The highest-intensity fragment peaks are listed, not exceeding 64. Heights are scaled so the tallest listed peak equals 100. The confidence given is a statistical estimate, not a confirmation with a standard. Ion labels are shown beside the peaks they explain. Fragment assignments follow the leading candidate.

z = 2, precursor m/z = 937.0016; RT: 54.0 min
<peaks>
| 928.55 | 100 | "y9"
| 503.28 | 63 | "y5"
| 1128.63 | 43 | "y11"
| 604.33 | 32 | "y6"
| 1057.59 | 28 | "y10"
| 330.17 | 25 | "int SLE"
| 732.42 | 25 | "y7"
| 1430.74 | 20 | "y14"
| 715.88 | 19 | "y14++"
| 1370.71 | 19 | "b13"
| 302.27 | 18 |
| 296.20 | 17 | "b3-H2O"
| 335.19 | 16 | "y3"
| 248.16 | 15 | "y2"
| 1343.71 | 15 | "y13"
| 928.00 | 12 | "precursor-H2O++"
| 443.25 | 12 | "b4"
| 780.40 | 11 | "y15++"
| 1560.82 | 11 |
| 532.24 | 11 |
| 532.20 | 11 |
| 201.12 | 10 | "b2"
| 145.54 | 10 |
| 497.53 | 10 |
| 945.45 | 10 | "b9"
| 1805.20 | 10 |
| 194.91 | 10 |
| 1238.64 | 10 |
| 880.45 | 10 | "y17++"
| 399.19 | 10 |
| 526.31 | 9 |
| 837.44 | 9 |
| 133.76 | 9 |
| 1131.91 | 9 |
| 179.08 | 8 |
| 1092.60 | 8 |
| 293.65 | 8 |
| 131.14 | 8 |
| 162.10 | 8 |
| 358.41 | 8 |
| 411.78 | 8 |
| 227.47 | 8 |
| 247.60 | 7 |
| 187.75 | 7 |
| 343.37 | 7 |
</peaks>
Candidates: {"ISLESSQAEPVKTPASTK": 0.99}
Modifications: none | Chemical formula: C80H137N21O30 | Share of listed intensity explained: 68% | Bonds covered: 13 of 17 | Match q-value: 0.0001 | Protein: Proliferation marker protein Ki-67 (Mki67, E9PVX6) | Protein positions: 1231-1248 | Species: Mus musculus | Neutral mass: 1871.989 Da

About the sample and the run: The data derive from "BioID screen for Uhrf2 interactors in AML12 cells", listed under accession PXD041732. Derived from Mus musculus. The sample: strain: AML12; material: hepatocyte cell line cells; genotype: doxycycline-inducible Uhrf2-BioID; treatment: doxycycline + MG-132; dose: doxycycline 10 ug/ml, MG-132 5 uM; medium: DMEM, 10% FBS, 1% penicillin/streptomycin, 50 uM biotin; extract: streptavidin pull-down of biotinylated proteins. Peptides were produced with trypsin as the protease. The data come from Q Exactive HF.